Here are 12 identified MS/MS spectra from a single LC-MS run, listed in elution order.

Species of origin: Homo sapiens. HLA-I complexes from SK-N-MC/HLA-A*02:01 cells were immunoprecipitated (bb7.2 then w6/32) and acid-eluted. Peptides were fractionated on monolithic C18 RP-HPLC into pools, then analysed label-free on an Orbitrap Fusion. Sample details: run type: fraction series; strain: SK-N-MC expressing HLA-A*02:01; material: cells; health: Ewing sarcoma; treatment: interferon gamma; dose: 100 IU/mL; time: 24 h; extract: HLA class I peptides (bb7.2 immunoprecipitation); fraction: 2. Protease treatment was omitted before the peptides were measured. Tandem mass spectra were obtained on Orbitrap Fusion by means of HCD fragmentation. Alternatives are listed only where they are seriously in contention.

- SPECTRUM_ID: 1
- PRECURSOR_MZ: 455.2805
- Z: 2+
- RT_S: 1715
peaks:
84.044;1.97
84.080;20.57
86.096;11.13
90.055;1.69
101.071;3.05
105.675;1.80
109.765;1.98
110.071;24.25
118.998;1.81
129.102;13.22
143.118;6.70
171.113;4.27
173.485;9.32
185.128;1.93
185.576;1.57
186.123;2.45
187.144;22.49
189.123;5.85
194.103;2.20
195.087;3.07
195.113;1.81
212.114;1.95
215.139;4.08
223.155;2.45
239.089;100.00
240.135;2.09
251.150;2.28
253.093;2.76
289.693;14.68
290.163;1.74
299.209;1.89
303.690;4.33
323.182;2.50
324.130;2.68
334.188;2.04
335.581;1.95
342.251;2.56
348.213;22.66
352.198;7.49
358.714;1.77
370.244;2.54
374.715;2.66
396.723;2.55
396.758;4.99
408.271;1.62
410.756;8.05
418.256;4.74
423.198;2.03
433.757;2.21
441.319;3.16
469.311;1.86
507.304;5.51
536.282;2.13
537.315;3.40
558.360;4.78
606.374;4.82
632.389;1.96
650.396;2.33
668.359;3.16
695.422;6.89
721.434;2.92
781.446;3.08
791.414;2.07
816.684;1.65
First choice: TLHGKIAVA
Confidence: 0.99
Monoisotopic mass: 908.5444 Da
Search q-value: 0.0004
From protein: Amidophosphoribosyltransferase (PPAT, Q06203)
Position in protein: 112-120
Identified fragments: y1+ (90.055) | y2+ (189.123) | y6+ (558.360) | y7+ (695.422) | y7++ (348.213) | b2+ (215.139) | b3+ (352.198) | b5+ (537.315) | b6+ (650.396) | b7+ (721.434) | b8++ (410.756) | y2-H2O+ (171.113) | b3-H2O+ (334.188) | b6-H2O+ (632.389) | a2+ (187.144) | internal-GKI (299.209) | internal-HGK (323.182) | internal-GKIA (370.244) | immonium K-NH3 (84.080) | immonium L/I (86.096) | immonium H (110.071)

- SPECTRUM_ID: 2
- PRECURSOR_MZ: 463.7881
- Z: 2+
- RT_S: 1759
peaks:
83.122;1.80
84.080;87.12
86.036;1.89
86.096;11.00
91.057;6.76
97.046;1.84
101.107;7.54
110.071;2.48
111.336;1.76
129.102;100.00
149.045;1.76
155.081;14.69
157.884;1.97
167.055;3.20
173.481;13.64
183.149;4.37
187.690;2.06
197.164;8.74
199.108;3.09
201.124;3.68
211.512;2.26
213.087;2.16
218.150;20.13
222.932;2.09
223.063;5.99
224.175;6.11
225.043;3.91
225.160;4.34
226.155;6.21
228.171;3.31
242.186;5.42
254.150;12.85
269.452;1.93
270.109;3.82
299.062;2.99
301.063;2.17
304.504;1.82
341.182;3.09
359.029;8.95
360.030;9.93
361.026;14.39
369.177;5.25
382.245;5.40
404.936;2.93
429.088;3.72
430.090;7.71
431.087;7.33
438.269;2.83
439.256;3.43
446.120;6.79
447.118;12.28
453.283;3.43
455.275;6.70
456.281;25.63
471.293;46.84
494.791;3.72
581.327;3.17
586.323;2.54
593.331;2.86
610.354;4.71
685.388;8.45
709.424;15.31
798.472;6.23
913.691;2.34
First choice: KLVDPGVKA
Confidence: 0.99
Monoisotopic mass: 925.5597 Da
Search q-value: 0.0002
From protein: Signal recognition particle subunit SRP54 (SRP54, P61011)
Position in protein: 85-93
Identified fragments: y2+ (218.150) | y5+ (471.293) | y6+ (586.323) | y7+ (685.388) | y8+ (798.472) | b2+ (242.186) | b4+ (456.281) | b6+ (610.354) | b7+ (709.424) | y2-NH3+ (201.124) | b2-H2O+ (224.175) | b2-NH3+ (225.160) | b4-H2O+ (438.269) | b4-NH3+ (439.256) | b6-NH3+ (593.331) | a1+ (101.107) | p-NH3++ (455.275) | internal-PGV (254.150) | internal-DPG (270.109) | internal-VDPG (369.177) | internal-PGVK (382.245) | immonium K-NH3 (84.080) | immonium L/I (86.096)

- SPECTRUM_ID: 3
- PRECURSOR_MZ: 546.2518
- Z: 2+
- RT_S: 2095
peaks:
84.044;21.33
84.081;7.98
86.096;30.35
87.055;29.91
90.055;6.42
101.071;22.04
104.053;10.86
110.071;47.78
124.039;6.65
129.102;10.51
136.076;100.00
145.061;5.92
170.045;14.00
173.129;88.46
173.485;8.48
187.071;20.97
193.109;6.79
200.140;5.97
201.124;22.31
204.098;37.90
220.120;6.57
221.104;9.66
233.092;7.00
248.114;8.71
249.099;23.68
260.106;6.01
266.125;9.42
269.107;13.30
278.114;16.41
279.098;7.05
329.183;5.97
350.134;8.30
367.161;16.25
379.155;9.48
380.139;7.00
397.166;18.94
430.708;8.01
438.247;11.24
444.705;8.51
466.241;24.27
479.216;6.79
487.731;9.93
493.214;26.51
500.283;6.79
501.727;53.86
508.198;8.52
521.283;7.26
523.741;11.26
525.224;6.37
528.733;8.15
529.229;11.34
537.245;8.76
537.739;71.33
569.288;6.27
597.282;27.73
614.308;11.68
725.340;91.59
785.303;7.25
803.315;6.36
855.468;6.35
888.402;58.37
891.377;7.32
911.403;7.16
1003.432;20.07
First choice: SLQHMQYNA
Confidence: 0.99
Monoisotopic mass: 1090.4866 Da
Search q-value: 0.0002
From protein: Homeobox protein Nkx-2.2 (NKX2-2, O95096)
Position in protein: 241-249
Identified fragments: y1+ (90.055) | y2+ (204.098) | y3+ (367.161) | y7+ (891.377) | b2+ (201.124) | b3+ (329.183) | b4+ (466.241) | b5+ (597.282) | b6+ (725.340) | b7+ (888.402) | b7++ (444.705) | b8++ (501.727) | y2-NH3+ (187.071) | y3-NH3+ (350.134) | b8-NH3++ (493.214) | a2+ (173.129) | a4+ (438.247) | a5+ (569.288) | p-H2O++ (537.245) | p-NH3++ (537.739) | internal-MQ (260.106) | internal-QH (266.125) | internal-HM (269.107) | internal-YN (278.114) | internal-QHM (397.166) | internal-QHMQ (525.224) | immonium Q-NH3 (84.044) | immonium L/I (86.096) | immonium N (87.055) | immonium Q (101.071) | immonium M (104.053) | immonium H (110.071) | immonium Y (136.076)

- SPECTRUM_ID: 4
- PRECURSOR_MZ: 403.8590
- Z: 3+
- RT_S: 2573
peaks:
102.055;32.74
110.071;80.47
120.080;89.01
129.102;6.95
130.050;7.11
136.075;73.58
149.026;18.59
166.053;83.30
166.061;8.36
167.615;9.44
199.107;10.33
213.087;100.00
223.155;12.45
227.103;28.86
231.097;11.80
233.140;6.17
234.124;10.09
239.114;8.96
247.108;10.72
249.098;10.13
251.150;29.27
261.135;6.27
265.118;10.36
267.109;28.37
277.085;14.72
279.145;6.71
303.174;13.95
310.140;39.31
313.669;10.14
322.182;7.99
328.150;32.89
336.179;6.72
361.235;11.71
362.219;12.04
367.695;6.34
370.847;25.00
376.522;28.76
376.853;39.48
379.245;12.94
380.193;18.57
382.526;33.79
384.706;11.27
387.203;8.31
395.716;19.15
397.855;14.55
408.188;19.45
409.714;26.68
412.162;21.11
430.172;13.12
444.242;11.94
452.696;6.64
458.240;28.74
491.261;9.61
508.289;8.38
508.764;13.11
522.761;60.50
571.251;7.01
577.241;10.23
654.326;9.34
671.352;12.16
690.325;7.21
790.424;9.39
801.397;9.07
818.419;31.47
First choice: KLHEYFPEM(ox)
Confidence: 0.99
Monoisotopic mass: 1208.5536 Da
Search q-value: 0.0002
From protein: 3-hydroxy-3-methylglutaryl-coenzyme A reductase (HMGCR, P04035)
Position in protein: 670-678
Identified fragments: y1+ (166.053) | b3+ (379.245) | b4+ (508.289) | b5+ (671.352) | b5++ (336.179) | b6+ (818.419) | b6++ (409.714) | b7++ (458.240) | b8++ (522.761) | y2-CH4SO+ (231.097) | y2-H2O+ (277.085) | y3-CH4SO+ (328.150) | b3-H2O+ (361.235) | b3-NH3+ (362.219) | b4-NH3+ (491.261) | b5-NH3+ (654.326) | b6-NH3+ (801.397) | a6+ (790.424) | p-CH4SO+++ (382.526) | p-H2O+++ (397.855) | internal-PE-CO (199.107) | internal-LH-CO (223.155) | internal-PE (227.103) | internal-HE-CO (239.114) | internal-HE-H2O (249.098) | internal-LH (251.150) | internal-HE (267.109) | internal-LHE (380.193) | internal-HEY-H2O (412.162) | internal-HEY (430.172) | internal-HEYF (577.241) | immonium E (102.055) | immonium H (110.071) | immonium F (120.080) | immonium Y (136.075)

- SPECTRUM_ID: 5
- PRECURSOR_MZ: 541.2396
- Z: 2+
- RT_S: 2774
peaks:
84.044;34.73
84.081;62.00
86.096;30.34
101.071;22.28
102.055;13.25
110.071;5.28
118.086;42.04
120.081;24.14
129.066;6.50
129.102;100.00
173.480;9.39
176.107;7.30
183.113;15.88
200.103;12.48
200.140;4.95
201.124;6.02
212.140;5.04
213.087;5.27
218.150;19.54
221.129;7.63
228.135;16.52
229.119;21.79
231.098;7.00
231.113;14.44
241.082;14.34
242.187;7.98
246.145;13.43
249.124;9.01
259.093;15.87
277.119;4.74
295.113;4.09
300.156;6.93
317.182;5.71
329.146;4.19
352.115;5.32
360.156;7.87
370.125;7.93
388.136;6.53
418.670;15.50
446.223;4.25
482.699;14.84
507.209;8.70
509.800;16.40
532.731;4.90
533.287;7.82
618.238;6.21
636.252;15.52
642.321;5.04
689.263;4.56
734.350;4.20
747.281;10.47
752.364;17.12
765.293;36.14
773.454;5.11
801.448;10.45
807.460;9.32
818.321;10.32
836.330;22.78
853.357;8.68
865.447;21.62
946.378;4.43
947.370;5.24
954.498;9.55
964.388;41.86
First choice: FTEEEEAQV
Confidence: 0.99
Monoisotopic mass: 1080.4611 Da
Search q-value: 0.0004
From protein: S-phase kinase-associated protein 1 (SKP1, P63208)
Position in protein: 145-153
Identified fragments: y1+ (118.086) | y2+ (246.145) | y3+ (317.182) | y4+ (446.223) | b2+ (249.124) | b4+ (507.209) | b5+ (636.252) | b6+ (765.293) | b7+ (836.330) | b8+ (964.388) | y2-H2O+ (228.135) | y2-NH3+ (229.119) | y3-NH3+ (300.156) | b2-H2O+ (231.113) | b3-H2O+ (360.156) | b5-H2O+ (618.238) | b6-H2O+ (747.281) | b7-H2O+ (818.321) | b8-H2O+ (946.378) | b8-NH3+ (947.370) | a2+ (221.129) | p-NH3++ (532.731) | internal-EAQ (329.146) | internal-EEE-H2O (370.125) | internal-EEE (388.136) | immonium E-H2O (84.044) | immonium Q (101.071) | immonium E (102.055) | immonium F (120.081)
Probable co-eluting peptide: KM(ox)FESILKA, 2+, precursor 541.80. Ions: y2+ (218.150) | b6+ (752.364) | y7+ (807.460) | b7+ (865.447) | y8+ (954.498)

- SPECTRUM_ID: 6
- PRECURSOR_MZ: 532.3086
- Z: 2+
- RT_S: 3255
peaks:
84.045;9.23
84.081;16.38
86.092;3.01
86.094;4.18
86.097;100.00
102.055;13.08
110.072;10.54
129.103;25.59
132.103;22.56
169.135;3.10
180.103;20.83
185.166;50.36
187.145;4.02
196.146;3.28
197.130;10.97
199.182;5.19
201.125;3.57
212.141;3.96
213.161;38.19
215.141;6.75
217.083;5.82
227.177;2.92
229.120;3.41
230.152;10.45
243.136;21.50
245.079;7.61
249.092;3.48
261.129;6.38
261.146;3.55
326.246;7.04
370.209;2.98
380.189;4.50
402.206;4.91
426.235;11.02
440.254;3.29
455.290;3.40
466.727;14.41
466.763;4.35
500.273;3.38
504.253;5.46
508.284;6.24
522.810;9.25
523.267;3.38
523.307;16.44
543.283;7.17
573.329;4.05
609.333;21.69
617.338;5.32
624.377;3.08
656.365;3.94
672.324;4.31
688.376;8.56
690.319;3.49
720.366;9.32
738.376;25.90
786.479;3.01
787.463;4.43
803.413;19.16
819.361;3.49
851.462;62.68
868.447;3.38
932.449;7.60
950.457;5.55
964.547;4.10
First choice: VLLETKTM(ox)L
Confidence: 0.99
Monoisotopic mass: 1062.5995 Da
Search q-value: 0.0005
From protein: Girdin (CCDC88A, Q3V6T2)
Position in protein: 355-363
Identified fragments: y1+ (132.103) | y3+ (380.189) | y4+ (508.284) | y5+ (609.333) | y6+ (738.376) | y7+ (851.462) | y7++ (426.235) | y8+ (964.547) | b2+ (213.161) | b3+ (326.246) | b4+ (455.290) | b8++ (466.763) | y2-CH4SO+ (215.141) | y6-H2O+ (720.366) | y7-CH4SO+ (787.463) | a2+ (185.166) | p-H2O++ (523.307) | internal-LL-CO (199.182) | internal-TK-H2O (212.141) | internal-LL (227.177) | internal-TK (230.152) | internal-LE (243.136) | internal-TM(ox) (249.092) | immonium E-H2O (84.045) | immonium K-NH3 (84.081) | immonium L/I (86.097) | immonium E (102.055)
Probable co-eluting peptide: LM(ox)KDLADEL, 2+, precursor 532.27. Ions: b2+ (261.129) | y2+ (261.146) | b4+ (504.253) | b5+ (617.338) | b6+ (688.376) | b8+ (932.449) | y8+ (950.457)

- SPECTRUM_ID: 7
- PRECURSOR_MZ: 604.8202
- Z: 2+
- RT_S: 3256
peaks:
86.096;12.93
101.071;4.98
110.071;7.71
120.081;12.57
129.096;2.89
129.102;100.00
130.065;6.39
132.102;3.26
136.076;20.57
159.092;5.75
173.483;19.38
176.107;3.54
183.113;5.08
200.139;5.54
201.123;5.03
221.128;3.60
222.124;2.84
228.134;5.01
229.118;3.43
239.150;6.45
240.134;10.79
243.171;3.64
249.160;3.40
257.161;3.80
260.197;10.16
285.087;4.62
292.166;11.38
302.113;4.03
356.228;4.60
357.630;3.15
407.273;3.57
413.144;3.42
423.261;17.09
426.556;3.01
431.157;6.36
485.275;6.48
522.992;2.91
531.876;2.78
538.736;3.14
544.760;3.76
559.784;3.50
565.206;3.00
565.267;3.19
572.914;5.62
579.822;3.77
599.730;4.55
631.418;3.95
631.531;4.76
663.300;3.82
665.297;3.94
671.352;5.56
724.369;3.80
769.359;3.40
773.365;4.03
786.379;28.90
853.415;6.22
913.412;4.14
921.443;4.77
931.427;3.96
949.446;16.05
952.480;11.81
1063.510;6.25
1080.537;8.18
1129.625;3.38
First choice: KQVEWDYKL
Confidence: 0.99
Monoisotopic mass: 1207.6237 Da
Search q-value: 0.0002
From protein: Guanylate-binding protein 4 (GBP4, Q96PP9)
Position in protein: 455-463
Identified fragments: y1+ (132.102) | y2+ (260.197) | y3+ (423.261) | y5+ (724.369) | y6+ (853.415) | y7+ (952.480) | y8+ (1080.537) | b2+ (257.161) | b3+ (356.228) | b4+ (485.275) | b5+ (671.352) | b6+ (786.379) | b7+ (949.446) | y2-NH3+ (243.171) | y8-NH3+ (1063.510) | b2-H2O+ (239.150) | b2-NH3+ (240.134) | b6-NH3+ (769.359) | b7-H2O+ (931.427) | a7+ (921.443) | internal-EWD-H2O (413.144) | internal-EWD (431.157) | immonium L/I (86.096) | immonium Q (101.071) | immonium Y (136.076) | immonium W (159.092)

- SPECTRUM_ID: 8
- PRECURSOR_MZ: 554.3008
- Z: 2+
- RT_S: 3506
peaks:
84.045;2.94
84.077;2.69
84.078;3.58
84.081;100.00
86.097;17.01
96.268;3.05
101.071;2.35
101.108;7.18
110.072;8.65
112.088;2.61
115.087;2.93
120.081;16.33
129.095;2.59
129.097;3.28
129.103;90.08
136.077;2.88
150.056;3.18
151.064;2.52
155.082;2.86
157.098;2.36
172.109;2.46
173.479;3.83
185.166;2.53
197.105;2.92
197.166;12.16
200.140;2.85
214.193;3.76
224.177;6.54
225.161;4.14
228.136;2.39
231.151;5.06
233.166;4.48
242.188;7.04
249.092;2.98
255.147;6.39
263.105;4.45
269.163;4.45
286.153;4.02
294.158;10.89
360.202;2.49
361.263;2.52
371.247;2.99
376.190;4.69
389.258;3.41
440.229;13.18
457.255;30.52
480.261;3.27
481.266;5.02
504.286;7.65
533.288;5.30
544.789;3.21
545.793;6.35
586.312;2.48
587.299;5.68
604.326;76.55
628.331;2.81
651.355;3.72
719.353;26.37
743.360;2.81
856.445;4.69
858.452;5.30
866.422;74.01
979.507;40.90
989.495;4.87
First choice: KLFDFPGRGA
Confidence: 0.99
Monoisotopic mass: 1106.5873 Da
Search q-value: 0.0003
From protein: Protein RCC2 (RCC2, Q9P258)
Position in protein: 377-386
Identified fragments: y4+ (360.202) | y5+ (457.255) | y6+ (604.326) | y7+ (719.353) | y8+ (866.422) | y9+ (979.507) | b2+ (242.188) | b3+ (389.258) | b4+ (504.286) | b5+ (651.355) | b8++ (481.266) | y3-NH3+ (286.153) | y5-NH3+ (440.229) | y6-NH3+ (587.299) | b2-H2O+ (224.177) | b2-NH3+ (225.161) | b3-H2O+ (371.247) | a1+ (101.108) | a2+ (214.193) | a3+ (361.263) | p-NH3++ (545.793) | internal-PG (155.082) | internal-FD (263.105) | internal-LFD (376.190) | immonium K-NH3 (84.081) | immonium L/I (86.097) | immonium R-NH3 (112.088) | immonium F (120.081)

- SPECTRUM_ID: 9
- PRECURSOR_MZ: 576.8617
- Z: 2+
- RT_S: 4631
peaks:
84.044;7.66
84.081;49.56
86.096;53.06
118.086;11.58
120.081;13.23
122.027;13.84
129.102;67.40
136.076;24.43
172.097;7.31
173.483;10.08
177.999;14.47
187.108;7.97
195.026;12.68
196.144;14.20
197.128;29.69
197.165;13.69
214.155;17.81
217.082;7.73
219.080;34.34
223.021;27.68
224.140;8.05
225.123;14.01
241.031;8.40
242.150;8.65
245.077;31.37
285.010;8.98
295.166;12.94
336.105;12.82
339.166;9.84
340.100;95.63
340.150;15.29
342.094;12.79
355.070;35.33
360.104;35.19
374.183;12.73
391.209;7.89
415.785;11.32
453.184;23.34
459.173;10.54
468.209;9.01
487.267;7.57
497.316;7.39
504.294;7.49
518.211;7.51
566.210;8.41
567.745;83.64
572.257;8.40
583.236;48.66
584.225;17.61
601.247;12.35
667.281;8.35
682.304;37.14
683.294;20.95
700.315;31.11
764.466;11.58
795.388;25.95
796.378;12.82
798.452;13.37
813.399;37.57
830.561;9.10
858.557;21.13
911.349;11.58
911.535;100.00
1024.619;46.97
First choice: KIFSRLIYI
Confidence: 0.99
Monoisotopic mass: 1151.7067 Da
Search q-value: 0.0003
From protein: Transient receptor potential cation channel subfamily M member 8 (TRPM8, Q7Z2W7)
Position in protein: 163-171
Identified fragments: y2+ (295.166) | y6+ (764.466) | y7+ (911.535) | y8+ (1024.619) | b7+ (858.557) | a7+ (830.561) | internal-FSR (391.209) | internal-IFSR (504.294) | immonium K-NH3 (84.081) | immonium L/I (86.096) | immonium F (120.081) | immonium Y (136.076)

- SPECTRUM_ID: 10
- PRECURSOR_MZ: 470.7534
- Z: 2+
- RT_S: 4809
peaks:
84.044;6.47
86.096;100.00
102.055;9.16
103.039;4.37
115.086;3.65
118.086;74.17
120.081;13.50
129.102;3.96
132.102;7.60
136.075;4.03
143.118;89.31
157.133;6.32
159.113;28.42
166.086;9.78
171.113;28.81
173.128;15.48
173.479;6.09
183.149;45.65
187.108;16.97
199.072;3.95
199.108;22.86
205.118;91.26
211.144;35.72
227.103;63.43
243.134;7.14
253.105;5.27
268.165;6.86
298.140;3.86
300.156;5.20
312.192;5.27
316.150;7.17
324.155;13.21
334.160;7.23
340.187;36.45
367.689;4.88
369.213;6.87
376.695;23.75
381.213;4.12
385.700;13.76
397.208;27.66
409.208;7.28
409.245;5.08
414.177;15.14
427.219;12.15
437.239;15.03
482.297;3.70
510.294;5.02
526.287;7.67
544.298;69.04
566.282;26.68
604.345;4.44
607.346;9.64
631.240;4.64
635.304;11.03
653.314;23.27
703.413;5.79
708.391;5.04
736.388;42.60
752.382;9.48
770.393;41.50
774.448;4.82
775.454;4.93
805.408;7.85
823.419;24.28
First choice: GLPEPLESV
Confidence: 0.99
Monoisotopic mass: 939.4913 Da
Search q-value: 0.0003
From protein: Amyloid beta precursor protein binding family B member 1 (APBB1, O00213)
Position in protein: 178-186
Identified fragments: y1+ (118.086) | y2+ (205.118) | y3+ (334.160) | y5+ (544.298) | y7+ (770.393) | b2+ (171.113) | b3+ (268.165) | b4+ (397.208) | b6+ (607.346) | b7+ (736.388) | b8+ (823.419) | y2-H2O+ (187.108) | y3-H2O+ (316.150) | y5-H2O+ (526.287) | y7-H2O+ (752.382) | b8-H2O+ (805.408) | a2+ (143.118) | a4+ (369.213) | a7+ (708.391) | internal-LP-CO (183.149) | internal-PE-CO (199.108) | internal-LP (211.144) | internal-PE (227.103) | internal-LE (243.134) | internal-PEP (324.155) | internal-LPE (340.187) | internal-PLES (427.219) | internal-LPEP (437.239) | internal-PEPLE (566.282) | internal-PEPLES (653.314) | immonium E-H2O (84.044) | immonium L/I (86.096) | immonium E (102.055)

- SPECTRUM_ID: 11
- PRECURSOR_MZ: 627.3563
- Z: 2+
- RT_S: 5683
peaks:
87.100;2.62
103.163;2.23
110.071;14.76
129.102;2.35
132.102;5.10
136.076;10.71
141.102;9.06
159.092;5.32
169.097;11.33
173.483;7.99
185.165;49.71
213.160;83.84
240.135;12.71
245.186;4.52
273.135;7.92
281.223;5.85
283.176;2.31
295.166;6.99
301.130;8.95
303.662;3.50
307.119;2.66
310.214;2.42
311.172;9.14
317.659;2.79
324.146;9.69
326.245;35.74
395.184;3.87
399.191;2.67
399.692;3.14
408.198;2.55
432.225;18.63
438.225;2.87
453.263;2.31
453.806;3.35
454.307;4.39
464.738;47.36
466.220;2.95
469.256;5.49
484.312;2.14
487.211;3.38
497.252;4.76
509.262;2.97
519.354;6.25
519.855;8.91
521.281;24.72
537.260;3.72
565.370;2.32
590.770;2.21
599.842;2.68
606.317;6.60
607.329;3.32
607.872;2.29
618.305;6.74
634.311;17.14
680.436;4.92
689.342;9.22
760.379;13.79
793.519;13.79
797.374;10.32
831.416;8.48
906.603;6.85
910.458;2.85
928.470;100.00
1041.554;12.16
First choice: VLLPAAAWHYL
Confidence: 0.99
Monoisotopic mass: 1252.6968 Da
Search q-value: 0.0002
From protein: Ubiquitin carboxyl-terminal hydrolase 11 (USP11, P51784)
Position in protein: 156-166
Identified fragments: y1+ (132.102) | y2+ (295.166) | y3+ (432.225) | y4+ (618.305) | y5+ (689.342) | y6+ (760.379) | y7+ (831.416) | y8+ (928.470) | y8++ (464.738) | y9+ (1041.554) | y9++ (521.281) | b2+ (213.160) | b3+ (326.245) | b6+ (565.370) | a2+ (185.165) | internal-PA-CO (141.102) | internal-PA (169.097) | internal-PAA (240.135) | internal-HY-CO (273.135) | internal-HY (301.130) | internal-PAAA (311.172) | internal-WH (324.146) | internal-AWH (395.184) | internal-AAWH (466.220) | internal-WHY (487.211) | internal-PAAAW (497.252) | internal-PAAAWH (634.311) | immonium H (110.071) | immonium Y (136.076) | immonium W (159.092)

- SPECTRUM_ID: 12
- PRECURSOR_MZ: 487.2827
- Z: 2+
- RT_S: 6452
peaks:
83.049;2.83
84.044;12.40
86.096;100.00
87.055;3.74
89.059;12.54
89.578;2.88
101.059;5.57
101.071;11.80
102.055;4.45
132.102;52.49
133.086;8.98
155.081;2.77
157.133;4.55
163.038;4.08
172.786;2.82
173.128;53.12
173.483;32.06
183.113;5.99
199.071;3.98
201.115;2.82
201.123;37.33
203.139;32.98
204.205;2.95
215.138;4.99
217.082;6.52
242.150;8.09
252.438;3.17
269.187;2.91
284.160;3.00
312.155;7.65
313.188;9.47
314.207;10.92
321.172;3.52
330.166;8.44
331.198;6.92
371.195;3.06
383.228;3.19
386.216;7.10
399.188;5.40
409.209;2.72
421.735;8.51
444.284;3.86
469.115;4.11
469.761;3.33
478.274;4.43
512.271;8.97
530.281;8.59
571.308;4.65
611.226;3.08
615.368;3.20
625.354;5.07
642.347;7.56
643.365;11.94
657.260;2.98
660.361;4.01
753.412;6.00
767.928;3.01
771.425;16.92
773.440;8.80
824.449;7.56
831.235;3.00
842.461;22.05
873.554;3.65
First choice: SLLSEIQAL
Confidence: 0.99
Monoisotopic mass: 972.5492 Da
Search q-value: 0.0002
Identified fragments: y1+ (132.102) | y2+ (203.139) | y3+ (331.198) | y4+ (444.284) | y6+ (660.361) | y7+ (773.440) | b2+ (201.123) | b3+ (314.207) | b5+ (530.281) | b6+ (643.365) | b7+ (771.425) | b8+ (842.461) | y3-H2O+ (313.188) | y6-H2O+ (642.347) | b2-H2O+ (183.113) | b4-H2O+ (383.228) | b5-H2O+ (512.271) | b6-H2O+ (625.354) | b7-H2O+ (753.412) | b8-H2O+ (824.449) | a2+ (173.128) | a6+ (615.368) | p-H2O++ (478.274) | internal-SE-H2O (199.071) | internal-SE (217.082) | internal-IQ (242.150) | internal-LSE-H2O (312.155) | internal-LSE (330.166) | internal-EIQ (371.195) | immonium E-H2O (84.044) | immonium L/I (86.096) | immonium Q (101.071) | immonium E (102.055)